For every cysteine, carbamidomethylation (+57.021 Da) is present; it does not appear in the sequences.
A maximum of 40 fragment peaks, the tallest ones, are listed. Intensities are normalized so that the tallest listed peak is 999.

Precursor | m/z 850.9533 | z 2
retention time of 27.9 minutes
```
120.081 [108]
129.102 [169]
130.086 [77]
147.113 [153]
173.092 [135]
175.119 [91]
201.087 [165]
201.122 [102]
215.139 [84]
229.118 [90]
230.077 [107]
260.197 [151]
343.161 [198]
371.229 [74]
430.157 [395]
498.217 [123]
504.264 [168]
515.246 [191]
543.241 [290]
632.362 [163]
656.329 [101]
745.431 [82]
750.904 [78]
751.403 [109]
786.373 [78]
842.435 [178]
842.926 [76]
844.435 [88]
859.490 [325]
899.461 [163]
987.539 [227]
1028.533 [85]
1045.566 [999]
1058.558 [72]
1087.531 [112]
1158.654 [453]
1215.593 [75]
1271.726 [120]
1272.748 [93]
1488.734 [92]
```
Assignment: AQ[+0.9840]NDLIWNIKDELK
Estimated probability: 0.90
PTMs: deamidation on Q2 | Molecular formula: C76H121N19O25 | Backbone bonds with an ion: 9 of 13 | Taxon: Homo sapiens | Observed mass: 1699.892 Da | Order not fixed by the main ion series: A1-Q2, N3-D4, N8-I9, D11-E12
Fragment ions:
147.113 y1
260.197 y2
504.264 y4
632.362 y5
859.490 y7
1045.566 y8
1158.654 y9
1271.726 y10
750.904 y12++
201.087 b2
430.157 b4
543.241 b5
656.329 b6
129.102 y1-H2O
130.086 y1-NH3
371.229 y3-H2O
1028.533 y8-NH3
173.092 a2
515.246 a5
842.435 p-NH3++
201.122 internal-DL-CO
229.118 internal-DL
230.077 internal-ND
343.161 internal-NDL
751.403 y12++ isotope

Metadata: The sample derives from Homo sapiens. Sample details: run type: fraction series; strain: HEK293; material: cells; fraction: 09. The protein sample was treated with trypsin for digestion. These are HCD spectra.